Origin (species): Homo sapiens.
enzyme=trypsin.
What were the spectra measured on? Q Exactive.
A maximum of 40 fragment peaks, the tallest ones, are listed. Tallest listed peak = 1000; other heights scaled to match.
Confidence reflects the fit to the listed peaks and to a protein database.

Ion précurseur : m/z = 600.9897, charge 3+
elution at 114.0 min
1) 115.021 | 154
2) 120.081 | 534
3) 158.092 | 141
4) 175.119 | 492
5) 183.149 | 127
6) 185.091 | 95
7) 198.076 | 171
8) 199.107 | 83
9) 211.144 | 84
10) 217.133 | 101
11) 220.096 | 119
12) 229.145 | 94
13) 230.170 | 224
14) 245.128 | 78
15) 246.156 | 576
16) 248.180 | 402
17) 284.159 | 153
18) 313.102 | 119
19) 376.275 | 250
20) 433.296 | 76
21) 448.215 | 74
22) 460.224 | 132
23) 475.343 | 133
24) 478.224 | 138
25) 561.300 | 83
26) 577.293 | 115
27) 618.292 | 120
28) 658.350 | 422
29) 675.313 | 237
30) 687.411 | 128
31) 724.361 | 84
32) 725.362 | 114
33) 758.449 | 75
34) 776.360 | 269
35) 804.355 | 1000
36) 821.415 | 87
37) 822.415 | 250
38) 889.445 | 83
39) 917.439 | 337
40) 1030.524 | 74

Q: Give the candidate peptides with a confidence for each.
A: [TMT6plex]-DDGTGQ[Deamidated]LLLPLSDAR (0.99)

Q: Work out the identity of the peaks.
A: 804.36 [b6]; 246.16 [y2]; 175.12 [y1]; 658.35 [y6]; 917.44 [b7]; 776.36 [a6]; 675.31 [b5]; 230.17 [intact tag]; 158.09 [y1-NH3]; 460.22 [b2]; 183.15 [int LP-CO]; 618.29 [b4]; 211.14 [int LP]; 561.30 [y5]; 889.45 [a7]; 448.22 [y4]; 1030.52 [b8]

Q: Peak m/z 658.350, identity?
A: m/z 658.350 is assigned as y6, that is, the last 6 residues (PLSDAR), charge 1+.

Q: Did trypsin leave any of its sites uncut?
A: No site was missed.

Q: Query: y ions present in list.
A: y1, y2, y4, y5 and y6.